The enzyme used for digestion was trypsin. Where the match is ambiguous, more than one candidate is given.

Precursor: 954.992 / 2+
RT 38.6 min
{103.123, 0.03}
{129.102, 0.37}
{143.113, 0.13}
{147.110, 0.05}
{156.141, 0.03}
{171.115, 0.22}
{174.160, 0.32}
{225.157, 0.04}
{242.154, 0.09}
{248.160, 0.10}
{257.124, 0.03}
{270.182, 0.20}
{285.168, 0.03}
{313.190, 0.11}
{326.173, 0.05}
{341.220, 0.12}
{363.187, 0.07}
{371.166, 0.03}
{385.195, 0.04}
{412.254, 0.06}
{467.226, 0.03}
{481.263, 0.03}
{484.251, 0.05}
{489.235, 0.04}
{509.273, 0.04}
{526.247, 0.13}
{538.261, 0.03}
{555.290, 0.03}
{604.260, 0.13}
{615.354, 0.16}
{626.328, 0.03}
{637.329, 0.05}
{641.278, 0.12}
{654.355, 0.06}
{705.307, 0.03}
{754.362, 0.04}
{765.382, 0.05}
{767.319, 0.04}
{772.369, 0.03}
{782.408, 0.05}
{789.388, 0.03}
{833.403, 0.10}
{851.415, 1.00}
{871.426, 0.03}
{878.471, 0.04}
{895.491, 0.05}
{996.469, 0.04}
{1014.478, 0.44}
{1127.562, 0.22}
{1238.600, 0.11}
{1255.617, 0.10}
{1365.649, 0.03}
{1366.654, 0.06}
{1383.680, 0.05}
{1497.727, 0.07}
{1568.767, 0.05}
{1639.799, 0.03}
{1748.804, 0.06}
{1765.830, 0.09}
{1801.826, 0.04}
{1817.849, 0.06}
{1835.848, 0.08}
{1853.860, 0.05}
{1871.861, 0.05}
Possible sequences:
- AVVAANQQLYPLDYDTK 0.99
Modified residues: none; Matched intensity: 71%; Backbone bonds with an ion: 14 of 16; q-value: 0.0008; Measured neutral mass: 1907.969 Da; Cleavage: one end was not made by the enzyme; Order not shown by the fragments: A1-V2, T16-K17
Peak labels: 129.102 = y1-H2O, 171.115 = b2, 248.160 = y2, 257.124 = int. QQ, 270.182 = b3, 326.173 = int. PLD, 341.220 = b4, 363.187 = y3, 371.166 = int. NQQ, 412.254 = b5, 484.251 = int. NQQL, 489.235 = int. YPLD, 509.273 = b6-NH3, 526.247 = y4, 604.260 = int. PLDYD, 637.329 = b7-NH3, 641.278 = y5, 654.355 = b7, 705.307 = int. PLDYDT, 754.362 = y6, 765.382 = b8-NH3, 782.408 = b8, 833.403 = y7-H2O, 851.415 = y7, 878.471 = b9-NH3, 895.491 = b9, 996.469 = y8-H2O, 1014.478 = y8, 1127.562 = y9, 1238.600 = y10-NH3, 1255.617 = y10, 1366.654 = y11-NH3, 1383.680 = y11, 1497.727 = y12, 1568.767 = y13, 1639.799 = y14